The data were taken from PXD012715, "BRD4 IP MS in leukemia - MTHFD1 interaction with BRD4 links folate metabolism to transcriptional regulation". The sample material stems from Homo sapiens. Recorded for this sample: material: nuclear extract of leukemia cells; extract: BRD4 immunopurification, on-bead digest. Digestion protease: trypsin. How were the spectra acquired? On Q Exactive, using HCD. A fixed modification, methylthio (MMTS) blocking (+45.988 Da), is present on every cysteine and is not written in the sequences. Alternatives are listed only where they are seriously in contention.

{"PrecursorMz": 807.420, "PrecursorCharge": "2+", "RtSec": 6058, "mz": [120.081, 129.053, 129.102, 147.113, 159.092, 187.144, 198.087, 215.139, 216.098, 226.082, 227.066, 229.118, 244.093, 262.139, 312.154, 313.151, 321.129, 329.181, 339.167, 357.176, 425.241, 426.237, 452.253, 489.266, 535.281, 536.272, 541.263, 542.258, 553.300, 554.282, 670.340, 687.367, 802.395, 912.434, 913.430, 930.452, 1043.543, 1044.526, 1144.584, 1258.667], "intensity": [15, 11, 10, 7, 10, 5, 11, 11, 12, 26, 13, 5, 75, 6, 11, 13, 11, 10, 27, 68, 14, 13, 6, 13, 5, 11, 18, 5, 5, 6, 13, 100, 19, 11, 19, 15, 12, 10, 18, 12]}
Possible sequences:
1. QDIITLQDPTNLDK: 0.99
Modified residues: none | Matched intensity: 82% | Cleavages seen: 10 of 13 | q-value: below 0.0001 | From protein: RING-type E3 ubiquitin-protein ligase PPIL2 (PPIL2, Q13356) | Location: 153-166 | Species: Homo sapiens | Measured neutral mass: 1612.825 Da
Interpreted peaks: 129.102 is y1-H2O+, 147.113 is y1+, 187.144 is internal IT-CO, 215.139 is internal IT, 216.098 is a2+, 226.082 is b2-H2O+, 227.066 is b2-NH3+, 229.118 is internal DI, 244.093 is b2+, 262.139 is y2+, 313.151 is internal PTN, 329.181 is a3+, 339.167 is b3-H2O+, 357.176 is b3+, 426.237 is internal PTNL, 452.253 is b4-H2O+, 489.266 is y4+, 541.263 is internal PTNLD, 553.300 is b5-H2O+, 554.282 is b5-NH3+, 670.340 is y6-NH3+, 687.367 is y6+, 802.395 is y7+, 912.434 is y8-H2O+, 913.430 is y8-NH3+, 930.452 is y8+, 1043.543 is y9+, 1144.584 is y10+